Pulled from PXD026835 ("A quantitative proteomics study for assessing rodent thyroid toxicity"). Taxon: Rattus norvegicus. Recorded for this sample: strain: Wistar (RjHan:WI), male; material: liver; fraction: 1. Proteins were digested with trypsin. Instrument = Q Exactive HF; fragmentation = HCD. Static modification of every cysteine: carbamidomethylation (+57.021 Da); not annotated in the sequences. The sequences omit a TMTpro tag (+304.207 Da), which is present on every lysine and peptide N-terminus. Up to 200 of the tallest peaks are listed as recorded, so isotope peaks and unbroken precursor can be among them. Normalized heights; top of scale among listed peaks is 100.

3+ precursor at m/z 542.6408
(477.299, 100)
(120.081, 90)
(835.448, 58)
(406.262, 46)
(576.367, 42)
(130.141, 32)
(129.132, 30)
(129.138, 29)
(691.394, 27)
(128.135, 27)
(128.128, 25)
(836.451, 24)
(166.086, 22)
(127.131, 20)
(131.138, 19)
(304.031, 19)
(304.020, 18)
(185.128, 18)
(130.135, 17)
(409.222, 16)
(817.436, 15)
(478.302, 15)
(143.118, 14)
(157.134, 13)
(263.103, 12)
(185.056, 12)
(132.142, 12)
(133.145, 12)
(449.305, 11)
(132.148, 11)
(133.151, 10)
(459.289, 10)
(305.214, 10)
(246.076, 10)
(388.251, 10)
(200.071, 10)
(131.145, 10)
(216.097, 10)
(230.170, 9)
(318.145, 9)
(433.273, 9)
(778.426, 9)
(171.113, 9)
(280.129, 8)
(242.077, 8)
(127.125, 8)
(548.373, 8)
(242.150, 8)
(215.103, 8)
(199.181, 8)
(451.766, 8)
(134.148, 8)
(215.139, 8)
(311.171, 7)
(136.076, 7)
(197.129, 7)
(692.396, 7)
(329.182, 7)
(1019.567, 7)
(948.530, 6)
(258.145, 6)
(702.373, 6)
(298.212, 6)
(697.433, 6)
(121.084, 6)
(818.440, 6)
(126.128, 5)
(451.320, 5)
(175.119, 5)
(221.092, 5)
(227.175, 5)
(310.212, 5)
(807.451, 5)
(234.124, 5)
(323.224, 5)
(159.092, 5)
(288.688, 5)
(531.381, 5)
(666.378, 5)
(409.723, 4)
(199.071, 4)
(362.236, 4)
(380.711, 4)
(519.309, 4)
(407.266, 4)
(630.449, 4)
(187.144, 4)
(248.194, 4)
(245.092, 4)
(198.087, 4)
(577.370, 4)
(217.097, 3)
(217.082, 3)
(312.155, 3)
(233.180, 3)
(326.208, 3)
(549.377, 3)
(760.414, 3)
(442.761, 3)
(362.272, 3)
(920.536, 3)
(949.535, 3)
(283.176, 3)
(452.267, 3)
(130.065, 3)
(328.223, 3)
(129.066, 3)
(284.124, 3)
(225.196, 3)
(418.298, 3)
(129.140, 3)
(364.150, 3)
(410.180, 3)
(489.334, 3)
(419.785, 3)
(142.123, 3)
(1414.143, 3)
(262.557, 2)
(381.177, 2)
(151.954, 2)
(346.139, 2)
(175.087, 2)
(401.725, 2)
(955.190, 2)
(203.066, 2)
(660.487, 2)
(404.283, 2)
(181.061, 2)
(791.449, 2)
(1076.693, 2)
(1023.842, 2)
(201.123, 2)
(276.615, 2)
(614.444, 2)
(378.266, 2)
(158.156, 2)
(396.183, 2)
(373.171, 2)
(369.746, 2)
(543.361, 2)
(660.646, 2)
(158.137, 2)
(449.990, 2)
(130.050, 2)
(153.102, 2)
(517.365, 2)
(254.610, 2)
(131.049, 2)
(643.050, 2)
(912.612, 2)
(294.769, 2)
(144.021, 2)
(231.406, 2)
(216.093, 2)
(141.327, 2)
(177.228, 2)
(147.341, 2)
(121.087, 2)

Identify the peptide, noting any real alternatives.
- TAVDSGIALLTNF (prob. 0.99)

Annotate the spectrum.
120.081 = immonium F, 121.084 = immonium F+i, 126.128 = tag reporter, 127.125 = tag reporter, 127.131 = tag reporter, 128.128 = tag reporter, 128.135 = tag reporter, 129.132 = tag reporter, 129.138 = tag reporter, 129.140 = tag reporter, 130.135 = tag reporter, 130.141 = tag reporter, 131.138 = tag reporter, 131.145 = tag reporter, 132.142 = tag reporter, 132.148 = tag reporter, 133.145 = tag reporter, 133.151 = tag reporter, 134.148 = tag reporter, 143.118 = internal AV-CO, 157.134 = internal IA-CO, 158.137 = internal IA-CO+i, 166.086 = y1, 171.113 = internal AV, 185.056 = internal DS-H2O, 185.128 = internal IA, 187.144 = internal LT-CO, 197.129 = internal LT-H2O, 198.087 = internal TN-H2O, 199.181 = internal LL-CO, 203.066 = internal DS, 215.103 = internal VD, 215.139 = internal LT, 216.097 = internal TN, 227.175 = internal LL, 242.150 = internal GIA, 258.145 = internal SGI, 263.103 = y2-NH3, 280.129 = y2, 298.212 = internal IAL, 305.214 = intact tag, 310.212 = internal LLT-H2O, 311.171 = internal LTN-H2O, 328.223 = internal LLT, 329.182 = internal LTN, 364.150 = y3-NH3, 373.171 = internal AVDS, 378.266 = a1, 381.177 = y3, 406.262 = b1, 407.266 = b1+i, 449.305 = a2, 459.289 = b2-H2O, 477.299 = b2, 478.302 = b2+i, 548.373 = a3, 549.377 = a3+i, 576.367 = b3, 577.370 = b3+i, 691.394 = b4, 692.396 = b4+i, 760.414 = b5-H2O, 778.426 = b5, 807.451 = a6, 817.436 = b6-H2O, 818.440 = b6-H2O+i, 835.448 = b6, 836.451 = b6+i, 920.536 = a7, 948.530 = b7, 949.535 = b7+i, 1019.567 = b8

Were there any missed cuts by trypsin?
Zero.